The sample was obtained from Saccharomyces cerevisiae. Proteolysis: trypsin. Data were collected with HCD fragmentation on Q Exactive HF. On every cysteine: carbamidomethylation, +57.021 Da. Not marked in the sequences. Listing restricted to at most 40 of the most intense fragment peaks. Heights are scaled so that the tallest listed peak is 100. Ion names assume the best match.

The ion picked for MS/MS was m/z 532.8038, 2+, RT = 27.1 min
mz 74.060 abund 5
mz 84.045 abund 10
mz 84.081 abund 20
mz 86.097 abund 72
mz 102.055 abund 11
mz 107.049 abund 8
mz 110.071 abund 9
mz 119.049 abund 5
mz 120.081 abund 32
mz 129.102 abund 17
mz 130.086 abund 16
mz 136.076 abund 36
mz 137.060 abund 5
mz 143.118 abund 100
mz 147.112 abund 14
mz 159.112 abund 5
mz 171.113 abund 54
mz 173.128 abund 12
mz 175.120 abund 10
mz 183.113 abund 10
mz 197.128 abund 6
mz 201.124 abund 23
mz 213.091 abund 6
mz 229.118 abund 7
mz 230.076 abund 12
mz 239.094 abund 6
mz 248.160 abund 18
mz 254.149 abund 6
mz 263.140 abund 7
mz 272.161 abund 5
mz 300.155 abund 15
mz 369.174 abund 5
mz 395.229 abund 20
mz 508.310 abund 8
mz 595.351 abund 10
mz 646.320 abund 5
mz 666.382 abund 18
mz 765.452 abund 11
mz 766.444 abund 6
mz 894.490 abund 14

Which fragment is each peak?
a2: 143.12
immonium L/I: 86.10
b2: 171.11
immonium F: 120.08
internal SL: 201.12
immonium K-NH3: 84.08
y3: 395.23
y6: 666.38
y2: 248.16
y1-H2O: 129.10
y1-NH3: 130.09
b3: 300.16
y8: 894.49
y1: 147.11
internal SL-CO: 173.13
immonium E: 102.06
y7: 765.45
y5: 595.35
internal SL-H2O: 183.11
immonium E-H2O: 84.05
y4: 508.31
internal VE: 229.12
a3: 272.16
immonium T: 74.06

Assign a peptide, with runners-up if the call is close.
AVEVASLFTK
Match confidence: 0.99
Runners-up: none

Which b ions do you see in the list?
b2 and b3.

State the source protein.
N-terminal acetyltransferase A complex subunit NAT1 (NAT1, P12945), residues 471 to 480.

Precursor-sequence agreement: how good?
The deviation from the calculated m/z of 532.8030 is +1.6 ppm.